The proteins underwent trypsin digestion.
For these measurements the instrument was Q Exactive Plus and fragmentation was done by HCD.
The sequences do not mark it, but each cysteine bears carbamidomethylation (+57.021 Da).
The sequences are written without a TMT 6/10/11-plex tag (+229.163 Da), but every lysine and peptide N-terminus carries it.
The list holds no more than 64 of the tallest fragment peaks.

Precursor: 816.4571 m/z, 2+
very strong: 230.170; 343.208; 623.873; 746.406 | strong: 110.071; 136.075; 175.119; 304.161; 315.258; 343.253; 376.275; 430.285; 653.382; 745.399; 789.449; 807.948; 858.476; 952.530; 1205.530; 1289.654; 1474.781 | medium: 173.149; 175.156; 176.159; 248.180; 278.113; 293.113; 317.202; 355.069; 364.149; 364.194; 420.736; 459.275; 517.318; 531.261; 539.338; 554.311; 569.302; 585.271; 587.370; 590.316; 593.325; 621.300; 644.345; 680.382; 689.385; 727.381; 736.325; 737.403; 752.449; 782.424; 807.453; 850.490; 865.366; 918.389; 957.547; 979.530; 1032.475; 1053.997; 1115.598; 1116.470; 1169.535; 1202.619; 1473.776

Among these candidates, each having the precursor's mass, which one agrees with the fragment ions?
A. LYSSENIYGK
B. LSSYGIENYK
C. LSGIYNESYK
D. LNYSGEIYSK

Which one? B, LSSYGIENYK. Compare the matched b and y ions: 5 for A, 15 for B, 6 for C and 3 for D.

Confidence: near certain
Peaks accounted for: 136.075 imm. Y; 230.170 whole tag; 315.258 a1; 343.253 b1; 376.275 y1; 430.285 b2; 517.318 b3; 539.338 y2; 653.382 y3; 680.382 b4; 737.403 b5; 782.424 y4; 807.453 prec-H2O^2; 807.948 prec-NH3^2; 850.490 b6; 952.530 y6; 979.530 b7; 1115.598 y7; 1202.619 y8; 1289.654 y9
Further peaks fit a co-eluting peptide: GEDLTIVYNVNHEDYDPAR/3 at m/z 817.07, with 175.119 y1; 343.208 y3; 531.261 b3; 621.300 y5; 644.345 b4; 736.325 y6; 858.476 b6; 865.366 y7; 957.547 b7; 1116.470 y9